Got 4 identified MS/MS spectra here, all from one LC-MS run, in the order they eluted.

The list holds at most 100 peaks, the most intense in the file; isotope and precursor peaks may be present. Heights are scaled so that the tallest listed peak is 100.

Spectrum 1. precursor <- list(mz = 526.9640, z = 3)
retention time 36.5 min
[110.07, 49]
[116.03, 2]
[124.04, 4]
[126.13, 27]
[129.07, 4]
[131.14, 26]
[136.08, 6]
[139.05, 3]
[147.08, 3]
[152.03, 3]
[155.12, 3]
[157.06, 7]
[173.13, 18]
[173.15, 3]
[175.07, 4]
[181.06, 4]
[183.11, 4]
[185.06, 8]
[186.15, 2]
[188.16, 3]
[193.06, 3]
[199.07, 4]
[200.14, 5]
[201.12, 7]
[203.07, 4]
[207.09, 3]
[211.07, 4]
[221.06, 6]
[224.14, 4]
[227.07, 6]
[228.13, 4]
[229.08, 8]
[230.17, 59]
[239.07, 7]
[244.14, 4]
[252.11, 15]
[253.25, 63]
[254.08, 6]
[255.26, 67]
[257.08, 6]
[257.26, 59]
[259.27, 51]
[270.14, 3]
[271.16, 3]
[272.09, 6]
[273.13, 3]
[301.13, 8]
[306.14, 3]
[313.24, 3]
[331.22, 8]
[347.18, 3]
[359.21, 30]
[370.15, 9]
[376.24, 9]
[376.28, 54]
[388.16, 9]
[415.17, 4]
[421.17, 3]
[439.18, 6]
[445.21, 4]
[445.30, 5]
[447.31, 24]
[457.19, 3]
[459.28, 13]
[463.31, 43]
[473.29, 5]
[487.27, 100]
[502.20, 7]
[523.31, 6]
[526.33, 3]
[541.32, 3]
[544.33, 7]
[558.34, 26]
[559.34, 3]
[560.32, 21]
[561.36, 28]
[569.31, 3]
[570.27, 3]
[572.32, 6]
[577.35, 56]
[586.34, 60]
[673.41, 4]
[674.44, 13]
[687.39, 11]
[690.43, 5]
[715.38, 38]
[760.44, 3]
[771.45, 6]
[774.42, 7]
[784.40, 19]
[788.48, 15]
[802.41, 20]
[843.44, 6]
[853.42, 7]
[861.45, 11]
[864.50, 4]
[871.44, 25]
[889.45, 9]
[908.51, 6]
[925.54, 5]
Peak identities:
reporter: 126.13
reporter: 131.14
internal SS-CO: 147.08
internal SS-H2O: 157.06
internal SL-CO: 173.13
internal SS: 175.07
internal SL-H2O: 183.11
internal QV-CO: 200.14
internal SL: 201.12
internal QV: 228.13
tag ion: 230.17
a1: 331.22
b1: 359.21
y1: 376.28
y2-H2O: 445.30
a2: 459.28
y2: 463.31
b2: 487.27
a3: 558.34
y3-H2O: 559.34
y3-NH3: 560.32
b3-NH3: 569.31
y3: 577.35
b3: 586.34
y4-NH3: 673.41
a4: 687.39
y4: 690.43
b4: 715.38
y5-NH3: 760.44
a5: 774.42
b5-H2O: 784.40
b5: 802.41
a6: 861.45
y6: 864.50
b6-H2O: 871.44
b6: 889.45
Leading candidate: [TMT6plex]-EQVESSLNSK[TMT6plex]
ID confidence: 99%

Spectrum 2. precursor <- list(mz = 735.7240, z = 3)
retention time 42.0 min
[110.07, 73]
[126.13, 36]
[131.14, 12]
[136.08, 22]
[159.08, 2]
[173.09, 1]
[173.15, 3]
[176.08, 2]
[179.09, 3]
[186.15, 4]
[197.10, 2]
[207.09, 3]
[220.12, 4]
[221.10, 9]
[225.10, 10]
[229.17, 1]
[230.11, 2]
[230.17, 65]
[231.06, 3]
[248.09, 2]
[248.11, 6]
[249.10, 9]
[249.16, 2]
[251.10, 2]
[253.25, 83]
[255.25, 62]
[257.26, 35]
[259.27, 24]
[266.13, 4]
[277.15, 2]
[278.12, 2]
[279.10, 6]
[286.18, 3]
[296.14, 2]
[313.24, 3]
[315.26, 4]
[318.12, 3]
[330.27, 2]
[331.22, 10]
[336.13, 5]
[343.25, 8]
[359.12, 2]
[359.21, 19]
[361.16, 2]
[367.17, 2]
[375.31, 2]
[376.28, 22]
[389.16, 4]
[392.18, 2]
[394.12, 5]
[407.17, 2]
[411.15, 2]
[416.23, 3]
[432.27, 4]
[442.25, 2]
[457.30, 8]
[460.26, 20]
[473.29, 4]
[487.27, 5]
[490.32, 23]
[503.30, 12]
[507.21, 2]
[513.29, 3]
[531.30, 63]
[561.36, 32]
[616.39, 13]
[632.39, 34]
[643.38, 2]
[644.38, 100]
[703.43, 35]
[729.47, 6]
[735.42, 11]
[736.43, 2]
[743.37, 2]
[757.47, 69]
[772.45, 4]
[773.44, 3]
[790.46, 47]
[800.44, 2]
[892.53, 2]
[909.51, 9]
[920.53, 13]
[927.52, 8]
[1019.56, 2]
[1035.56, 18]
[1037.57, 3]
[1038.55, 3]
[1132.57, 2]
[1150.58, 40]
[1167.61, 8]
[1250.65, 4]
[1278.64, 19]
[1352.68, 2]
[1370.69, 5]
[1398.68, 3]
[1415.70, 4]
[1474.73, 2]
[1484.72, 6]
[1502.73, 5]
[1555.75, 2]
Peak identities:
H immonium: 110.07
reporter: 126.13
reporter: 131.14
Y immonium: 136.08
internal SA: 159.08
internal TA: 173.09
internal HS-CO: 197.10
internal HS-H2O: 207.09
internal HS: 225.10
internal SAA: 230.11
tag ion: 230.17
internal DD: 231.06
internal LY-CO: 249.16
internal YD-CO: 251.10
internal QH: 266.13
internal LY: 277.15
internal HSA-H2O: 278.12
internal YD: 279.10
internal TAL: 286.18
internal HSA: 296.14
a1: 331.22
internal DDQ: 359.12
b1: 359.21
internal HSAA: 367.17
y1: 376.28
internal LYD: 392.18
internal YDD: 394.12
a2: 432.27
b2-H2O: 442.25
b2: 460.26
y2-NH3: 473.29
y2: 490.32
a3: 503.30
internal LYDD: 507.21
b3-H2O: 513.29
b3: 531.30
y3: 561.36
a4: 616.39
y4: 632.39
b4: 644.38
y5: 703.43
a5: 729.47
b5: 757.47
y6-H2O: 772.45
y6-NH3: 773.44
y6: 790.46
a6: 892.53
y7-H2O: 909.51
b6: 920.53
y7: 927.52
b7: 1035.56
y8-H2O: 1037.57
y8-NH3: 1038.55
b8-H2O: 1132.57
b8: 1150.58
a9: 1250.65
b9: 1278.64
b10-NH3: 1398.68
b10: 1415.70
a11: 1474.73
b11-H2O: 1484.72
b11: 1502.73
b12-H2O: 1555.75
Leading candidate: [TMT6plex]-ETALLYDDQHSAAANK[TMT6plex]
ID confidence: 99%

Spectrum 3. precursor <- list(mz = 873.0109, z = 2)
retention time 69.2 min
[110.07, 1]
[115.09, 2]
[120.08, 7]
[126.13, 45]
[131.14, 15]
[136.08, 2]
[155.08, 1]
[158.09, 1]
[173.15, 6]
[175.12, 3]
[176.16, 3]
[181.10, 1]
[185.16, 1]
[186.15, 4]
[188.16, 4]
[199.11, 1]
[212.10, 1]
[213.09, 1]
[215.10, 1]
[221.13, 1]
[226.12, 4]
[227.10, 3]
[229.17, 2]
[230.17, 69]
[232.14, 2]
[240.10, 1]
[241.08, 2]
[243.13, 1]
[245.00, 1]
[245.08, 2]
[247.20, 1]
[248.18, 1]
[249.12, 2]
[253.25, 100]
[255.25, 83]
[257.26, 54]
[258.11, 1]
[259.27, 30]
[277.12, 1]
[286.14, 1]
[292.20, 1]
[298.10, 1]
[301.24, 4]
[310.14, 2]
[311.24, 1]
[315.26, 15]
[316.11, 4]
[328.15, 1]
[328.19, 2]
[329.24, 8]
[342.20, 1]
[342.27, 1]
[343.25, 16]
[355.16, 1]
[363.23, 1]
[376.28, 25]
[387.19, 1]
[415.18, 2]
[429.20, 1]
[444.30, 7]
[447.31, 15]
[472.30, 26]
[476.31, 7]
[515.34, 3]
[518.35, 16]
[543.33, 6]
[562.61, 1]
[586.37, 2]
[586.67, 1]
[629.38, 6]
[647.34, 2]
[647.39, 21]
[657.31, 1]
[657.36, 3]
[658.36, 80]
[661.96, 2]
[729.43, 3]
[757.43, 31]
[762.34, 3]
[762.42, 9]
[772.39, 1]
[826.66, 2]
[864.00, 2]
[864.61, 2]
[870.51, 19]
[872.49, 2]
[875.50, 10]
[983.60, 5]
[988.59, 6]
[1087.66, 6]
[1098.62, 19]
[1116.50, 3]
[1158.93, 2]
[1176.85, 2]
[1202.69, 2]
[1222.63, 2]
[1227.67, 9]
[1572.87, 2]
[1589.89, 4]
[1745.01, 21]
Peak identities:
reporter: 126.13
reporter: 131.14
internal DV: 215.10
tag ion: 230.17
internal DE: 245.08
internal ADV: 286.14
internal EAD-H2O: 298.10
a1: 315.26
internal EAD: 316.11
internal DVL: 328.19
internal LLD: 342.20
b1: 343.25
y1: 376.28
internal EADV: 415.18
internal LDEA: 429.20
a2: 444.30
y2: 447.31
b2: 472.30
a3: 515.34
y3: 518.35
b3: 543.33
y4-H2O: 629.38
y4: 647.39
b4: 658.36
a5: 729.43
b5: 757.43
y5: 762.42
p-H2O^2: 864.00
b6: 870.51
y6: 875.50
b7: 983.60
y7: 988.59
y8: 1087.66
b8: 1098.62
y9: 1202.69
b9: 1227.67
p: 1745.01
Leading candidate: [TMT6plex]-LEADVLLDEAAK[TMT6plex]
ID confidence: 99%

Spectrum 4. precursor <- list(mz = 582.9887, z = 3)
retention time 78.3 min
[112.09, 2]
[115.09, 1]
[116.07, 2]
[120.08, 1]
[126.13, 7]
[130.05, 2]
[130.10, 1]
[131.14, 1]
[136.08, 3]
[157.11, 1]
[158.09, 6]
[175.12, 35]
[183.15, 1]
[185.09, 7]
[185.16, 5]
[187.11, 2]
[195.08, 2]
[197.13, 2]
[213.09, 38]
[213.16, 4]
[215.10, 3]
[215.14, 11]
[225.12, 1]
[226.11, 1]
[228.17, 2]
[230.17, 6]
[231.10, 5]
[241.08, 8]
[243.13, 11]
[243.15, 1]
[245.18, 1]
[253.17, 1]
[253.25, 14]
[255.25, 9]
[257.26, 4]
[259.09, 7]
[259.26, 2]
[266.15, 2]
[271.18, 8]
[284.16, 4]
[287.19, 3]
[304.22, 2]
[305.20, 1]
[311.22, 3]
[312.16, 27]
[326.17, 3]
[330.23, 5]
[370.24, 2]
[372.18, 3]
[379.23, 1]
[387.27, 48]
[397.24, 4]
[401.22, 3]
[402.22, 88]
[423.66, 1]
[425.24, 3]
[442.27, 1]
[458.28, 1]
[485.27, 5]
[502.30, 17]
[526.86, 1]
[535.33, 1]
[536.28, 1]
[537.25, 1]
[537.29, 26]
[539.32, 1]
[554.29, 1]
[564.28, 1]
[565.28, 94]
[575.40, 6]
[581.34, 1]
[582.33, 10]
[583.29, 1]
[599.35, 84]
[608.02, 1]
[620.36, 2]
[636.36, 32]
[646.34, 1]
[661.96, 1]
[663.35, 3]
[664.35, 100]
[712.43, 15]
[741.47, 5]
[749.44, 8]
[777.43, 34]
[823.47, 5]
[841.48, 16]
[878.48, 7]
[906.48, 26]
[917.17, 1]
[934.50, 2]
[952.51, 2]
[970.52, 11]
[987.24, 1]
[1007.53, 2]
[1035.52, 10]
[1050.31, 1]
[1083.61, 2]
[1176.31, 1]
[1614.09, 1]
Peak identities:
R-NH3 immonium: 112.09
reporter: 126.13
reporter: 131.14
Y immonium: 136.08
y1-H2O: 157.11
y1-NH3: 158.09
y1: 175.12
internal PD-CO: 185.09
internal VL-CO: 185.16
internal DV-CO: 187.11
internal PD: 213.09
internal VL: 213.16
internal DV: 215.10
internal LE-CO: 215.14
internal LE-H2O: 225.12
tag ion: 230.17
internal EE-CO: 231.10
internal EE-H2O: 241.08
internal LE: 243.13
internal EE: 259.09
y2-NH3: 271.18
b1: 287.19
internal PDV: 312.16
internal LPD: 326.17
y3-NH3: 370.24
internal LEE: 372.18
y3: 387.27
b2: 402.22
internal LPDV: 425.24
y4-NH3: 485.27
y4: 502.30
a3: 537.29
b3: 565.28
y5-H2O: 581.34
y5: 599.35
a4: 636.36
b4-H2O: 646.34
b4: 664.35
y6: 712.43
a5: 749.44
b5: 777.43
y7-H2O: 823.47
y7: 841.48
a6: 878.48
b6: 906.48
y8-H2O: 952.51
y8: 970.52
a7: 1007.53
b7: 1035.52
y9: 1083.61
Leading candidate: [TMT6plex]-GDYVLEELPDVLR
ID confidence: 99%

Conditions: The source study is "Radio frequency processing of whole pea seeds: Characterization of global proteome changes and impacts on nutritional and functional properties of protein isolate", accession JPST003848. The sample under study is from Lathyrus oleraceus subsp. oleraceus. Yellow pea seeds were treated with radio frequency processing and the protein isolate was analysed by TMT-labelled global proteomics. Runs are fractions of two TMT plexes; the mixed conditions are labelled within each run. The sample: material: seed protein isolate. The protease used was trypsin. Data acquired on Q Exactive.